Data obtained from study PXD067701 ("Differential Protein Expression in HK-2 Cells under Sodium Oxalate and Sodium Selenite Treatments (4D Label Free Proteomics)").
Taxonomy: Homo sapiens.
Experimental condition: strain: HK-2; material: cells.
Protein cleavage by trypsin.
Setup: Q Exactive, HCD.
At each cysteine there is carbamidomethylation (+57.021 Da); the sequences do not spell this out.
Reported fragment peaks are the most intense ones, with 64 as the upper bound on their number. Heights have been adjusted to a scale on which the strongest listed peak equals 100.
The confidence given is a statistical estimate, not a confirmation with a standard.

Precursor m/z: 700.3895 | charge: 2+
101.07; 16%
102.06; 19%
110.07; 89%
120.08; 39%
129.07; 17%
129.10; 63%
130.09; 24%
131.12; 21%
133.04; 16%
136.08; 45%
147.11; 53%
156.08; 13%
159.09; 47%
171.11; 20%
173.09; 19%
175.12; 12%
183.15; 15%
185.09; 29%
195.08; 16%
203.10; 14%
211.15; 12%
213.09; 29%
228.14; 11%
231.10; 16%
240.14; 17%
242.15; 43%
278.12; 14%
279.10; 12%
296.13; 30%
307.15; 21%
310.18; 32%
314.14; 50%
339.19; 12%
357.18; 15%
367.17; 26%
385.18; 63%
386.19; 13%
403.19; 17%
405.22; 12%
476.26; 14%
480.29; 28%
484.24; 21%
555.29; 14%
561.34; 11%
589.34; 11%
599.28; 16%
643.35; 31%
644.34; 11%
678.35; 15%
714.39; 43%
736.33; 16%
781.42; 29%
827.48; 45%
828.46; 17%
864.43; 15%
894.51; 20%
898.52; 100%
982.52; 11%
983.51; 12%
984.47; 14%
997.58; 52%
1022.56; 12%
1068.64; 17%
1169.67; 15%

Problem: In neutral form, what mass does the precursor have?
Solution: 1398.764 Da, found by subtracting 1.00728 from the m/z and multiplying the difference by 2.

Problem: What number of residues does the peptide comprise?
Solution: It contains 13 residues.

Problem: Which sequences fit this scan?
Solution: ETTAVALAYGIYK
Conf.: very high, 99%

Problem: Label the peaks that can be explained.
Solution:
mz,ion
147.11,y1
310.18,y2
480.29,y4
643.35,y5
714.39,y6
827.48,y7
898.52,y8
997.58,y9
1169.67,y11
231.10,b2
403.19,b4
129.10,y1-H2O
130.09,y1-NH3
213.09,b2-H2O
314.14,b3-H2O
385.18,b4-H2O
484.24,b5-H2O
555.29,b6-H2O
102.06,a1
203.10,a2
171.11,internal AV
173.09,internal TA
242.15,internal AVA
405.22,internal LAYG
136.08,immonium Y